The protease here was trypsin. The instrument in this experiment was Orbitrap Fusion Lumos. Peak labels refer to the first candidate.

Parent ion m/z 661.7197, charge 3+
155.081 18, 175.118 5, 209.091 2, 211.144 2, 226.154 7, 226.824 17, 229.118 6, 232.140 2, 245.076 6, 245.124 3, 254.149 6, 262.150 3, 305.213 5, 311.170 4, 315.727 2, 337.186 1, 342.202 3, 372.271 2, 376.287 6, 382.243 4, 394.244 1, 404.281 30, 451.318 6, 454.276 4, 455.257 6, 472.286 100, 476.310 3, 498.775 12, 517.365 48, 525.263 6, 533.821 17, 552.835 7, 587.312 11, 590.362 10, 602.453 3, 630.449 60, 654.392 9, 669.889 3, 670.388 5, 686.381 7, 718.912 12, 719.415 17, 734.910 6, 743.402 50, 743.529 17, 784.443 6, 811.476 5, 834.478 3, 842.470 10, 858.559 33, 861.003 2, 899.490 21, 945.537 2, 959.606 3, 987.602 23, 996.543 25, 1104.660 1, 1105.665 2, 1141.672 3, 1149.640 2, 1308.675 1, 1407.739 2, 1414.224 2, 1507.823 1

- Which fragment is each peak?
  y1 +R = 175.118, y2 +S = 262.150, y4 +PI = 472.286, y5 +D = 587.312, y6 +V = 686.381, y7 +G = 743.402, y8 +V = 842.470, y9 +G = 899.490, y10 +P = 996.543, y10++ = 498.775, b1 +[+304.2071]-V = 404.281, b2 +L = 517.365, b3 +L = 630.449, b4 +L = 743.529, b5 +D = 858.559, b6 +E = 987.602, b8 +PG = 1141.672, y2-NH3 = 245.124, y4-H2O = 454.276, y4-NH3 = 455.257, a1 = 376.287, a3 = 602.453, a6 = 959.606, internal-PG = 155.081, internal-PI = 211.144, internal-LD = 229.118, internal-DE = 245.076, internal-PGV = 254.149, internal-PGVG = 311.170, internal-LLD = 342.202, internal-PGVGVD = 525.263, intact tag = 305.213

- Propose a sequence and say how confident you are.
  [+304.2071]-VLLLDEPGVGVDPISR - near certain

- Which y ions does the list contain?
  y1, y2, y4, y5, y6, y7, y8, y9 and y10.

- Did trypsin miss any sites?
  None present.

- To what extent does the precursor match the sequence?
  The calculated value is m/z 661.7197, and the resulting error is 0.0 ppm.